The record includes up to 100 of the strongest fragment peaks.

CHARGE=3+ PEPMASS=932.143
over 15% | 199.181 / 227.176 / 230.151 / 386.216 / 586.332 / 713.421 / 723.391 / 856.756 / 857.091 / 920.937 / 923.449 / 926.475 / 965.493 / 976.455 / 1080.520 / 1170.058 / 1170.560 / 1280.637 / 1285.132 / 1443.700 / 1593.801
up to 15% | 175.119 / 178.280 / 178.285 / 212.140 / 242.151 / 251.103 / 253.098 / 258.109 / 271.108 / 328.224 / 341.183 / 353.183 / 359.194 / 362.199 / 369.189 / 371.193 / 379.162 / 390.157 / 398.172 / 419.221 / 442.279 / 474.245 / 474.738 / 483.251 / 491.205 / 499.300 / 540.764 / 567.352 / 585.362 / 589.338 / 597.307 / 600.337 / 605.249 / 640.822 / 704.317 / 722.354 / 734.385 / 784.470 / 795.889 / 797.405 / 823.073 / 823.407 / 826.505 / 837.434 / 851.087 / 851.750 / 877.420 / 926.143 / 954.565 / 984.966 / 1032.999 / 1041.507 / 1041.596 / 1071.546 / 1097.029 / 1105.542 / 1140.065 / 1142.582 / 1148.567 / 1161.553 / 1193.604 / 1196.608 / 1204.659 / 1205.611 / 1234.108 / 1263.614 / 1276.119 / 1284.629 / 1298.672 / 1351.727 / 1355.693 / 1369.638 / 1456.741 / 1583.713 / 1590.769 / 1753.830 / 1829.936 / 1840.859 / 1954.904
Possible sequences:
1. LITKEQIQSYFYSLDQNHSIPNR: 99%
PTMs: none
Molecular formula: C125H192N34O39
Calculated monoisotopic mass: 2793.4086 Da
Precursor neutral mass: 2793.407 Da
Fragment ions: y1 175.119 | a2 199.181 | int(TK-18) 212.140 | b2 227.176 | int(TK) 230.151 | int(QI) 242.151 | int(SY) 251.103 | int(EQ) 258.109 | b3 328.224 | int(TKE-18) 341.183 | int(EQI-18) 353.183 | int(TKE) 359.194 | y6^2 362.199 | y3-17 369.189 | int(EQI) 371.193 | int(QSY) 379.162 | y3 386.216 | int(SYF) 398.172 | y7^2 419.221 | y8-18^2 474.245 | y8-17^2 474.738 | y8^2 483.251 | y4 499.300 | y9^2 540.764 | b5-18 567.352 | b5 585.362 | y5 586.332 | y10^2 597.307 | y11^2 640.822 | b6 713.421 | y12^2 722.354 | y6 723.391 | y13^2 795.889 | y20^3 823.073 | y20^3 M+1 823.407 | b7 826.505 | y7 837.434 | y21^3 856.756 | y21^3 M+1 857.091 | y14^2 877.420 | y15^2 920.937 | precursor-18^3 926.143 | precursor-17^3 926.475 | b8 954.565 | y8 965.493 | y16-17^2 976.455 | y16^2 984.966 | y17-17^2 1032.999 | y17^2 1041.507 | b9 1041.596 | y9 1080.520 | y18-17^2 1097.029 | y18^2 1105.542 | b19-17^2 1140.065 | b19^2 1148.567 | y19-17^2 1161.553 | y19^2 1170.058 | y19^2 M+1 1170.560 | y10 1193.604 | b20-17^2 1196.608 | b10 1204.659 | y20^2 1234.108 | y11-17 1263.614 | y21-17^2 1276.119 | y11 1280.637 | y21^2 1284.629 | y21^2 M+1 1285.132 | b11 1351.727 | y12 1443.700 | y13 1590.769 | y14 1753.830 | b15 1829.936 | y15 1840.859

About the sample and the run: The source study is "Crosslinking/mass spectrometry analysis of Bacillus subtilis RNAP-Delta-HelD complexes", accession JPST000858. Sample details: organism: Bacillus subtilis; material: purified RNA polymerase complex; genotype: RNAP from helD and rpoE (delta) deletion strain; treatment: HelD added; extract: SEC-enriched crosslinked peptides; fraction: SEC fraction 8. Proteins were digested with trypsin. For these measurements the instrument was Orbitrap Fusion Lumos.